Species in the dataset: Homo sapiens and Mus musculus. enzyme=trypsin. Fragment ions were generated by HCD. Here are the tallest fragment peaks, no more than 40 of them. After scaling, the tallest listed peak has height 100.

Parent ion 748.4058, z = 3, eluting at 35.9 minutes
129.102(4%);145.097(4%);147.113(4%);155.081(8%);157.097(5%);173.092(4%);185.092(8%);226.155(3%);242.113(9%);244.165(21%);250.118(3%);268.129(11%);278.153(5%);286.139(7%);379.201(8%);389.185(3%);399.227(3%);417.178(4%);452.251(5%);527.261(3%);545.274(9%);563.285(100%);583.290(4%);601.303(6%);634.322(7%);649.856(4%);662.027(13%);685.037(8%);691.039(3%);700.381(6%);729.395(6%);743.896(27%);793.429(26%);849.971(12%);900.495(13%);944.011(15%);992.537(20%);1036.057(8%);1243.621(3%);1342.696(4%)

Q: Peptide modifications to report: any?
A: No, nothing to report.

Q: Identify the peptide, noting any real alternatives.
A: ATSPSTLVSTGPSSRSPATTLPK (prob. 90%)

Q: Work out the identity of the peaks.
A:
147.11 → y1 +K
244.17 → y2 +P
649.86 → y13++
700.38 → y14++ +T
743.90 → y15++ +S
793.43 → y16++ +V
849.97 → y17++ +L
900.50 → y18++ +T
944.01 → y19++ +S
992.54 → y20++ +P
662.03 → y20+++
1036.06 → y21++ +S
691.04 → y21+++
173.09 → b2 +AT
129.10 → y1-H2O
226.16 → y2-H2O
399.23 → y8-NH3++
155.08 → b2-H2O
242.11 → b3-H2O
145.10 → a2
157.10 → int SP-CO
185.09 → int SP
268.13 → int TSP-H2O
286.14 → int TSP